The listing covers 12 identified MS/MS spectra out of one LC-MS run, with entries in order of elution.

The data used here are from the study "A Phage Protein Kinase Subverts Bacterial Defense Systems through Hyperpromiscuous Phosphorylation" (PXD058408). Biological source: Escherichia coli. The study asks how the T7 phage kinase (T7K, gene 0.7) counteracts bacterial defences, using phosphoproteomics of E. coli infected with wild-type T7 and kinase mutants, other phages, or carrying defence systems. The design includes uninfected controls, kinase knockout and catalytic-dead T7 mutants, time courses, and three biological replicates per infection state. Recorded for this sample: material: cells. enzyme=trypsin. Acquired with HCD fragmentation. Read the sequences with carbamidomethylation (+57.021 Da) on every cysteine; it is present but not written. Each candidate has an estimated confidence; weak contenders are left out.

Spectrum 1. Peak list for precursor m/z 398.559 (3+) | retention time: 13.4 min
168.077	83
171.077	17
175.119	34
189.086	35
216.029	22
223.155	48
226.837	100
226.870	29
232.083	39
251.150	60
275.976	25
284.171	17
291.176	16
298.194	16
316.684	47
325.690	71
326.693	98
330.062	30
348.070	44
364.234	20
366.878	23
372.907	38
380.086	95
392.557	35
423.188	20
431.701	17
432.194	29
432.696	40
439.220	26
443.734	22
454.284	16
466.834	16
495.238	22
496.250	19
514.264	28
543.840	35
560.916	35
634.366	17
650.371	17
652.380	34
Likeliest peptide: HIITSKTEHK
Posterior probability: 90%
Calculated mass: 1192.6564 Da
Bonds covered: 4 of 9
Organism: Escherichia coli
Measured neutral mass: 1192.655 Da
What each peak is:
223.155	a2
251.150	b2
284.171	y2
364.234	b3
392.557	precursor-H2O(3+)
496.250	y4-H2O
514.264	y4

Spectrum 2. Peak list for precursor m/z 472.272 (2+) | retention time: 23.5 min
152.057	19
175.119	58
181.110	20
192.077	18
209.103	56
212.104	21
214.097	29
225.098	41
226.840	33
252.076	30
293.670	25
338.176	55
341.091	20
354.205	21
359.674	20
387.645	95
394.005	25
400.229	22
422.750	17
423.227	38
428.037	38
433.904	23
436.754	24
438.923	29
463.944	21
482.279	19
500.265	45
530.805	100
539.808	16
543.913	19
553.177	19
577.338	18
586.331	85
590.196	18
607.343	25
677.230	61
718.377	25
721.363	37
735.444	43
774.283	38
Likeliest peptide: AHKFALEK
Posterior probability: 90%
Calculated mass: 942.5287 Da
Bonds covered: 3 of 7
Organism: Escherichia coli
Measured neutral mass: 942.529 Da
What each peak is:
181.110	a2
209.103	b2
436.754	y7(2+)
607.343	y5
735.444	y6

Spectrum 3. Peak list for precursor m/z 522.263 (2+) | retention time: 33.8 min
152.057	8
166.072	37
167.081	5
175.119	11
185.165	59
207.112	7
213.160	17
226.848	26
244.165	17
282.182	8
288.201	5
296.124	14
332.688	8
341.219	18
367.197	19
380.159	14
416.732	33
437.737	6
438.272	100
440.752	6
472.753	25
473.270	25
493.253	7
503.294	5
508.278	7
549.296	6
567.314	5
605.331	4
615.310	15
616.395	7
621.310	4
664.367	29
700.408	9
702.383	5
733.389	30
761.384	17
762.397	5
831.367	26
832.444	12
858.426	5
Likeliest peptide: ANGSVPDDLR
Posterior probability: 90%
Calculated mass: 1042.5043 Da
Bonds covered: 4 of 9
Organism: Escherichia coli
Measured neutral mass: 1042.511 Da
What each peak is:
175.119	y1
288.201	y2
615.310	y5
858.426	y8

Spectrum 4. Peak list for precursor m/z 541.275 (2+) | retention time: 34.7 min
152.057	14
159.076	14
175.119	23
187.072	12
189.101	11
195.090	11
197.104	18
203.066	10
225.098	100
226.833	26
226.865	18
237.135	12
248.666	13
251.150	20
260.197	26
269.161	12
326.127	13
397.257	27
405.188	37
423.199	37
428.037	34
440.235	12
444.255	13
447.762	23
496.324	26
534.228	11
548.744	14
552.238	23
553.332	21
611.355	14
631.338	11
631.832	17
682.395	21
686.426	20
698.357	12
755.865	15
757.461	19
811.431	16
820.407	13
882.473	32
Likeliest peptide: DADNLLQHR
Posterior probability: 90%
Calculated mass: 1080.5312 Da
Bonds covered: 3 of 8
Organism: Escherichia coli
Measured neutral mass: 1080.535 Da
What each peak is:
159.076	a2
175.119	y1
187.072	b2
440.235	y3

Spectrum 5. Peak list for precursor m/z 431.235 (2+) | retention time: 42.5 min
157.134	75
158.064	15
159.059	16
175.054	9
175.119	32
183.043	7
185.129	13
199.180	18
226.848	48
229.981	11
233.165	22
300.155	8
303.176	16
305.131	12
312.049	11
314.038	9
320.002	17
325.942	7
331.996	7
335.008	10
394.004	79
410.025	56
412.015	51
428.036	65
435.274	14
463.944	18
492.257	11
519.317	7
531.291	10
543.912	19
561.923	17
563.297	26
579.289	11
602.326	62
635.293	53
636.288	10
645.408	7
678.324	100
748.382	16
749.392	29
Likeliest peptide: ILGMNSAR
Posterior probability: 90%
Calculated mass: 860.4538 Da
Bonds covered: 3 of 7
Organism: Escherichia coli
Measured neutral mass: 860.455 Da
What each peak is:
175.119	y1
199.180	a2
635.293	y6
748.382	y7

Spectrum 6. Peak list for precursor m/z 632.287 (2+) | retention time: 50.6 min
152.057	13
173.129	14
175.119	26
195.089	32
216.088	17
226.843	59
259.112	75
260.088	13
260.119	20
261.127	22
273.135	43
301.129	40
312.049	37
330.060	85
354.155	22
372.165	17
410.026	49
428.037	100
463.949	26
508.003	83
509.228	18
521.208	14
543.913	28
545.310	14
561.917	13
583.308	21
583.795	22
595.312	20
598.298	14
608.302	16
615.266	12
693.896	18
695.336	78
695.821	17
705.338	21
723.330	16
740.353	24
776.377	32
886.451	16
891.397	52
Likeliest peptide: GDSLDACAELGR
Posterior probability: 90%
Calculated mass: 1262.5561 Da
Bonds covered: 6 of 11
Organism: Escherichia coli
Measured neutral mass: 1262.559 Da
What each peak is:
175.119	y1
260.088	b3
545.310	y5
705.338	y6
776.377	y7
891.397	y8

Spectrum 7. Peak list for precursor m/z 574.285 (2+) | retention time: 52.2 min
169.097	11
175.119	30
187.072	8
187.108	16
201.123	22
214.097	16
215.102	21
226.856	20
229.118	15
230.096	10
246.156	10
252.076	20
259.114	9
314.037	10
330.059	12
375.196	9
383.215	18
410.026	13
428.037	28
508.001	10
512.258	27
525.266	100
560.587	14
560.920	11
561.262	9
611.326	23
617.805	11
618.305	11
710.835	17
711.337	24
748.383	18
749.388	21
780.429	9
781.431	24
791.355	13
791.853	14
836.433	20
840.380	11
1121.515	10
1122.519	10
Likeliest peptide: EVDVSDKEAR
Posterior probability: 90%
Calculated mass: 1146.5517 Da
Bonds covered: 4 of 9
Organism: Escherichia coli
Measured neutral mass: 1146.555 Da
What each peak is:
175.119	y1
201.123	a2
229.118	b2
246.156	y2
375.196	y3
Another precursor seems to contribute: VDLDGNPCGELDEQHVEHAR [z=4] - b2 215.102, y3 383.215, y4 512.258, y5 611.326, y6 748.383

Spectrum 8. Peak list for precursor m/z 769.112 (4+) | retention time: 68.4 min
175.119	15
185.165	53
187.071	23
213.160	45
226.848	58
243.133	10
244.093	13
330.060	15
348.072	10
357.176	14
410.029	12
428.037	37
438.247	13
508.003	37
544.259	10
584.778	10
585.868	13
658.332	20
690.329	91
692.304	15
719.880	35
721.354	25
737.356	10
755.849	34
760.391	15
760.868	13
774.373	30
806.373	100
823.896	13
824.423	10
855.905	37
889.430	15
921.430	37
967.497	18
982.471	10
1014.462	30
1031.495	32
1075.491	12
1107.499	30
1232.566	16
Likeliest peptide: LVIENYQGEGEMVTMPNHPNKPEM[Oxidation]GSR
Posterior probability: 90%
Calculated mass: 3072.4103 Da
Bonds covered: 12 of 26
Organism: Escherichia coli
Measured neutral mass: 3072.419 Da
What each peak is:
175.119	y1
185.165	a2
187.071	int(GE)
213.160	b2
243.133	int(IE)
244.093	int(EN)
357.176	int(IEN)
584.778	y10(2+)
658.332	y12-CH4SO(2+)
690.329	y12(2+)
692.304	y6
755.849	y13(2+)
774.373	y14-CH4SO(2+)
806.373	y14(2+)
855.905	y15(2+)
889.430	y16-CH4SO(2+)
921.430	y16(2+)
967.497	y9-CH4SO
1014.462	y18(2+)
1031.495	y9
1075.491	y20-CH4SO(2+)
1107.499	y20(2+)

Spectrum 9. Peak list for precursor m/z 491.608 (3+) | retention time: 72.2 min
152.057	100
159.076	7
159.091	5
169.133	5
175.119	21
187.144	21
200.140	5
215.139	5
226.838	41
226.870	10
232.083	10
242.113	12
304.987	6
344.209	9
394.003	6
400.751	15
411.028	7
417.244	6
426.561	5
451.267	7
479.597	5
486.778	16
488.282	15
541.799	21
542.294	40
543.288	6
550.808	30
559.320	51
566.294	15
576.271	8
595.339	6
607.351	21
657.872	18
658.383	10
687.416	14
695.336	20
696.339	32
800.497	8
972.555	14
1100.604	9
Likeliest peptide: GTTLQGDLKAAIER
Posterior probability: 99%
Calculated mass: 1471.7995 Da
Bonds covered: 10 of 13
Organism: Escherichia coli
Measured neutral mass: 1471.802 Da
What each peak is:
159.076	b2
175.119	y1
187.144	int(TL-CO)
200.140	int(KA)
215.139	int(TL)
242.113	b3-H2O
344.209	y6(2+)
400.751	y7(2+)
417.244	y3
486.778	y9(2+)
488.282	y4
541.799	y10-H2O(2+)
542.294	y5-NH3
550.808	y10(2+)
559.320	y5
607.351	y11(2+)
657.872	y12(2+)
687.416	y6
800.497	y7
972.555	y9
1100.604	y10

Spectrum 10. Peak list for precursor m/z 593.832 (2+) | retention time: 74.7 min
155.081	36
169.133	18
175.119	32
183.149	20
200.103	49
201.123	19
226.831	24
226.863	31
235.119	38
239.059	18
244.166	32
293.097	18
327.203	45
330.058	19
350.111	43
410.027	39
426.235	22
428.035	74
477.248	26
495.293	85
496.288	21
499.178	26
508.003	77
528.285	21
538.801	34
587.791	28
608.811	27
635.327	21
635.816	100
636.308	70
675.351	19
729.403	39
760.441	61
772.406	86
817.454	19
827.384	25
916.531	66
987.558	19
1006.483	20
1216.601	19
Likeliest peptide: AGAAGVMQQIIK
Posterior probability: 90%
Calculated mass: 1185.6540 Da
Bonds covered: 3 of 11
Organism: Escherichia coli
Measured neutral mass: 1185.649 Da
What each peak is:
200.103	b3
760.441	y6
916.531	y8
987.558	y9

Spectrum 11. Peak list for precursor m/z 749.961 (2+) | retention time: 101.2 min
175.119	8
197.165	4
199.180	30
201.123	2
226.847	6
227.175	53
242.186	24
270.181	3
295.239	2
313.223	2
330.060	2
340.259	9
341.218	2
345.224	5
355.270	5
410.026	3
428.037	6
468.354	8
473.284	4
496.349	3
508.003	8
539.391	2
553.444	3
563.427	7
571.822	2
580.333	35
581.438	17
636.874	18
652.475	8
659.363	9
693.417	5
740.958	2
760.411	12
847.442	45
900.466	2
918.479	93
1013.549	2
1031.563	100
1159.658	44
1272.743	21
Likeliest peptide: ILIKLASTWQGIR
Posterior probability: 99%
Calculated mass: 1497.9031 Da
Bonds covered: 11 of 12
Organism: Escherichia coli
Measured neutral mass: 1497.907 Da
What each peak is:
175.119	y1
199.180	a2
227.175	b2
242.186	int(IK)
313.223	int(KLA)
340.259	b3
345.224	y3
355.270	int(LIK)
468.354	b4
473.284	y4
553.444	a5
563.427	b5-H2O
571.822	y10-NH3(2+)
580.333	y10(2+)
581.438	b5
636.874	y11(2+)
652.475	b6
659.363	y5
693.417	y12(2+)
740.958	precursor-H2O(2+)
760.411	y6
847.442	y7
900.466	y8-H2O
918.479	y8
1013.549	y9-H2O
1031.563	y9
1159.658	y10
1272.743	y11

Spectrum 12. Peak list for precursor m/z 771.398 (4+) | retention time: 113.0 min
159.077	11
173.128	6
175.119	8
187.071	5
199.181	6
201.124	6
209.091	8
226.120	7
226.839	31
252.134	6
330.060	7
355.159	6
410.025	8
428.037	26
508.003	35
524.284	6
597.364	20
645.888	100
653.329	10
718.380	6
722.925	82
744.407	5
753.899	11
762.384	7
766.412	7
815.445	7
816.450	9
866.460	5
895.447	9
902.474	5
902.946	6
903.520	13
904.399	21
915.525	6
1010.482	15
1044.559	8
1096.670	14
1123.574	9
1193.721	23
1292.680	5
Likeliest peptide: LHKAHYVLMNVEAPQEVIDELETTFR
Posterior probability: 90%
Calculated mass: 3081.5594 Da
Bonds covered: 10 of 25
Organism: Escherichia coli
Measured neutral mass: 3081.563 Da
What each peak is:
175.119	y1
524.284	y4
653.329	y5
718.380	b12(2+)
753.899	b13(2+)
766.412	y6
866.460	b15(2+)
895.447	y7
1010.482	y8
1123.574	y9